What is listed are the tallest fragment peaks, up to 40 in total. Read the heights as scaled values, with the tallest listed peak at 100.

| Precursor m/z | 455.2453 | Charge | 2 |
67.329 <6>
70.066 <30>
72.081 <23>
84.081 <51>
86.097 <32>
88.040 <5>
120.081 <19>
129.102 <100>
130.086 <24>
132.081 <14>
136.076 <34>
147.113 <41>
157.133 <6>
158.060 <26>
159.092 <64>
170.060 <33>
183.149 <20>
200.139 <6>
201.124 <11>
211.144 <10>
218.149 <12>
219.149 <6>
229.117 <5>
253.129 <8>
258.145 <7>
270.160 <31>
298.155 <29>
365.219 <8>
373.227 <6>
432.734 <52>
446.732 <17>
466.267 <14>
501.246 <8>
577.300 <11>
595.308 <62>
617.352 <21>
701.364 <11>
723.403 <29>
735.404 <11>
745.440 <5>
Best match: WKETFAK, probability 99%
PTMs: none; Chemical formula: C44H64N10O11; Theoretical neutral mass: 908.4756 Da; Error: +0.5 ppm; Intensity explained: 55%; Bonds covered: 6 of 6; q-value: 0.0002; Precursor neutral mass: 908.476 Da
Peaks accounted for: [(84.081, "Imm-K-NH3"), (120.081, "Imm-F"), (129.102, "y1-H2O"), (130.086, "y1-NH3"), (147.113, "y1"), (159.092, "Imm-W"), (200.139, "y2-H2O"), (201.124, "y2-NH3"), (218.149, "y2"), (298.155, "y5²⁺"), (365.219, "y3"), (446.732, "parent-NH3²⁺"), (466.267, "y4"), (577.300, "y5-H2O"), (595.308, "y5"), (723.403, "y6")]

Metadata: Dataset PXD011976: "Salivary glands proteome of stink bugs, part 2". The biological material was derived from Nezara viridula. Sample details: material: salivary glands; sex and stage: mature female; extract: soluble protein extract, trypsin digest. Proteolysis: trypsin. These spectra were measured on Q Exactive Plus.